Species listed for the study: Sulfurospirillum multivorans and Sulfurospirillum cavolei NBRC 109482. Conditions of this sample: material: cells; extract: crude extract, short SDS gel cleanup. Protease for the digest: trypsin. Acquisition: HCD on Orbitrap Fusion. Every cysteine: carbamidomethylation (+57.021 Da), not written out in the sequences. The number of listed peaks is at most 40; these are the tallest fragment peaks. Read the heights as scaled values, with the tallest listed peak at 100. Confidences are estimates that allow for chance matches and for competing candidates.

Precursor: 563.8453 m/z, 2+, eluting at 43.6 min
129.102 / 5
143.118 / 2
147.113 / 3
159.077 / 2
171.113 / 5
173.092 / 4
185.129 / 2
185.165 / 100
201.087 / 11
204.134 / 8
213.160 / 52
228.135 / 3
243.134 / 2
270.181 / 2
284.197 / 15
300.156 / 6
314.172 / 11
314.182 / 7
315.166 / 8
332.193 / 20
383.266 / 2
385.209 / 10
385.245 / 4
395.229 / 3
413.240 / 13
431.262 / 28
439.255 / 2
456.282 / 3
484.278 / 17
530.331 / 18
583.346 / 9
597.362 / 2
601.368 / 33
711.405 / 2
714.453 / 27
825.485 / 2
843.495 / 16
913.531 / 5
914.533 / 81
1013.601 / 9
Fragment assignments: 147.113 (y1+ +K), 204.134 (y2+ +G), 332.193 (y3+ +Q), 431.262 (y4+ +V), 530.331 (y5+ +V), 601.368 (y6+ +A), 714.453 (y7+ +L), 843.495 (y8+ +E), 914.533 (y9+ +A), 1013.601 (y10+ +V), 213.160 (b2+ +IV), 284.197 (b3+ +A), 413.240 (b4+ +E), 597.362 (b6+ +LA), 129.102 (y1-H2O+), 314.182 (y3-H2O+), 315.166 (y3-NH3+), 825.485 (y8-H2O+), 395.229 (b4-H2O+), 185.165 (a2+), 385.245 (a4+), 143.118 (internal VA-CO), 171.113 (internal VA), 173.092 (internal AE-CO), 185.129 (internal LA), 201.087 (internal AE), 228.135 (internal VQ), 243.134 (internal EL), 270.181 (internal AVV), 300.156 (internal VAE), 314.172 (internal AEL), 383.266 (internal LAVV), 385.209 (internal AELA)
Peptide candidates:
1) IVAELAVVQGK, 99%
PTMs: none
Calculated mass: 1125.6758 Da
Explained intensity: 93%
Bond coverage: 10 of 10
From protein: Isocitrate dehydrogenase [NADP] (icd, A0AA86ANI6)
Location: 701-711
Species: Sulfurospirillum multivorans
Measured neutral mass: 1125.676 Da
Residues whose order the peaks leave open: none